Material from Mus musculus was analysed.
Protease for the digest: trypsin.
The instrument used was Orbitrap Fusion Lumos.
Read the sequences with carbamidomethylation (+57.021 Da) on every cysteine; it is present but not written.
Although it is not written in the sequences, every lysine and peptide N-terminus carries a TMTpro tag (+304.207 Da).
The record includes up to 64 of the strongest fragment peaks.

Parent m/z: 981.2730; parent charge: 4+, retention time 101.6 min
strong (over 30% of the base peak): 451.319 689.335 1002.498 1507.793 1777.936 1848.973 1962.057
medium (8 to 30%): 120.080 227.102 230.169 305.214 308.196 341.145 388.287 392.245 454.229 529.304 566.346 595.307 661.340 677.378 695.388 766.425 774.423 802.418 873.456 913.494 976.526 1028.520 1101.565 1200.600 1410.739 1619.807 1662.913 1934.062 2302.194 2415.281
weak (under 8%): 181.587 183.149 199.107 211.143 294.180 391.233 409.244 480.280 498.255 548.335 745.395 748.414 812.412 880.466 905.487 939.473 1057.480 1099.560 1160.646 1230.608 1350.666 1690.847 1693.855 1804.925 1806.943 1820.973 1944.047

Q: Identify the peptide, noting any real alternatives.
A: SHCIAEVEKDAIPENLPPLTADFAEDK (confidence 0.99)

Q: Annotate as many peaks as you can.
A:
| m/z | ion |
|---|---|
| 1777.936 | b10+ |
| 1848.973 | b11+ |
| 1962.057 | b12+ |
| 1507.793 | y11+ |
| 1002.498 | b6+ |
| 451.319 | y1+ |
| 689.335 | b3+ |
| 341.145 | int. PEN |
| 695.388 | y3+ |
| 766.425 | y4+ |
| 873.456 | b5+ |
| 1101.565 | b7+ |
| 566.346 | y2+ |
| 595.307 | int. PPLTAD |
| 802.418 | b4+ |
| 1934.062 | a12+ |
| 2302.194 | b15+ |
| 1410.739 | y10+ |
| 913.494 | y5+ |
| 305.214 | intact tag |
| 529.304 | b2+ |
| 227.102 | int. PE |
| 1028.520 | y6+ |
| 454.229 | int. IPEN |
| 1662.913 | b9+ |
| 2415.281 | b16+ |
| 1200.600 | y8+ |
| 677.378 | y3-H2O+ |
| 774.423 | a4+ |
| 308.196 | int. LPP |
| 120.080 | imm F |
| 392.245 | b1+ |
| 661.340 | a3+ |
| 1230.608 | b8+ |
| 1820.973 | a11+ |
| 183.149 | int. IP-CO |
| 748.414 | y4-H2O+ |
| 409.244 | int. PPLT |
| 1944.047 | b12-H2O+ |
| 480.280 | int. PPLTA |
| 1099.560 | y7+ |
| 199.107 | int. PE-CO |
| 211.143 | int. IP |
| 745.395 | y11-H2O++ |
| 498.255 | int. PLTAD |
| 548.335 | y2-H2O+ |
| 880.466 | b10-H2O++ |

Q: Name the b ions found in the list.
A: b1, b2, b3, b4, b5, b6, b7, b8, b9, b10, b11, b12, b15 and b16.

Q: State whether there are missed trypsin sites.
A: The count is 1, after K9.

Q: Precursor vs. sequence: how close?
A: Theoretical m/z = 981.2736, thus error = -0.6 ppm.